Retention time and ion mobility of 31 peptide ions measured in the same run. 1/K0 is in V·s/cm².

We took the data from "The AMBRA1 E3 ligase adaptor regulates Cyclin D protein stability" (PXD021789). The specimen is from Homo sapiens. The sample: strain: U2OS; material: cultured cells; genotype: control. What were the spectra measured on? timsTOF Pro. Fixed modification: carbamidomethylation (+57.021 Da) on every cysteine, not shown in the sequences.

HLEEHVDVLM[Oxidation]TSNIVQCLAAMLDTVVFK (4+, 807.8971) RT 46.9 min; 1/K0 = 1.026
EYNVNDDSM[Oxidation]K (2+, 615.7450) RT 2.8 min; 1/K0 = 0.895
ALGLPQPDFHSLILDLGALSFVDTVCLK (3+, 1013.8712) RT 45.0 min; 1/K0 = 1.077
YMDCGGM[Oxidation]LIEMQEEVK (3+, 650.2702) RT 5.9 min; 1/K0 = 0.904
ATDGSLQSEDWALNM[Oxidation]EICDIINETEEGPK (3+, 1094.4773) RT 36.9 min; 1/K0 = 1.088
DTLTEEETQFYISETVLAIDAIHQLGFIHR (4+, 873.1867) RT 45.3 min; 1/K0 = 1.074
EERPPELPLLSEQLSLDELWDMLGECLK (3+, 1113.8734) RT 45.2 min; 1/K0 = 1.095
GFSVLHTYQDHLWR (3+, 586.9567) RT 20.9 min; 1/K0 = 0.864
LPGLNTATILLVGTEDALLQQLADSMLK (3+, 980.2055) RT 47.1 min; 1/K0 = 1.202
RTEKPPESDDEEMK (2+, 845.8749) RT 5.4 min; 1/K0 = 1.036
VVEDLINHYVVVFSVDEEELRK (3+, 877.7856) RT 31.9 min; 1/K0 = 1.106
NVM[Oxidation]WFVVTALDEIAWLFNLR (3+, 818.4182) RT 47.3 min; 1/K0 = 1.094
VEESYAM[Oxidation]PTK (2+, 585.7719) RT 5.8 min; 1/K0 = 0.908
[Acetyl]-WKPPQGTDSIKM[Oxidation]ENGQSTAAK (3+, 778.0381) RT 38.9 min; 1/K0 = 0.973
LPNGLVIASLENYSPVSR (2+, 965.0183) RT 29.6 min; 1/K0 = 1.147
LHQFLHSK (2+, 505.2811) RT 19.3 min; 1/K0 = 0.860
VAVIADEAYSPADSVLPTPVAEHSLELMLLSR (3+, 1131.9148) RT 36.9 min; 1/K0 = 1.173
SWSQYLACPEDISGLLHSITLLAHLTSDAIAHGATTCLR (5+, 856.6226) RT 46.8 min; 1/K0 = 1.059
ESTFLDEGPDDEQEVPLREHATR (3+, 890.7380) RT 18.0 min; 1/K0 = 0.974
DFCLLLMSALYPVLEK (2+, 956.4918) RT 43.8 min; 1/K0 = 1.153
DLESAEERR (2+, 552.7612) RT 3.3 min; 1/K0 = 0.888
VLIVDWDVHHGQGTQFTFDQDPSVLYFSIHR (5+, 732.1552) RT 31.5 min; 1/K0 = 0.977
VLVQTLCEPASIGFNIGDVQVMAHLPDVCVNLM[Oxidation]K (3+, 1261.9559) RT 36.0 min; 1/K0 = 1.244
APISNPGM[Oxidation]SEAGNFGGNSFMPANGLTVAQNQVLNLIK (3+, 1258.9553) RT 36.3 min; 1/K0 = 1.204
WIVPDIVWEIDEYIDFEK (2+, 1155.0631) RT 45.9 min; 1/K0 = 1.255
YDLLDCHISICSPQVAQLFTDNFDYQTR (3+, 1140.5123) RT 34.9 min; 1/K0 = 1.124
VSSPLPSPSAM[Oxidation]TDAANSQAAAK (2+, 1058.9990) RT 14.2 min; 1/K0 = 1.225
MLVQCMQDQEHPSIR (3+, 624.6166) RT 15.3 min; 1/K0 = 0.888
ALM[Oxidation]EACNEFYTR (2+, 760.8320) RT 14.2 min; 1/K0 = 1.028
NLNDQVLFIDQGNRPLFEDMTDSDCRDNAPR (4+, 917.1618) RT 27.1 min; 1/K0 = 1.062
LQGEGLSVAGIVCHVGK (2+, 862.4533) RT 21.7 min; 1/K0 = 1.162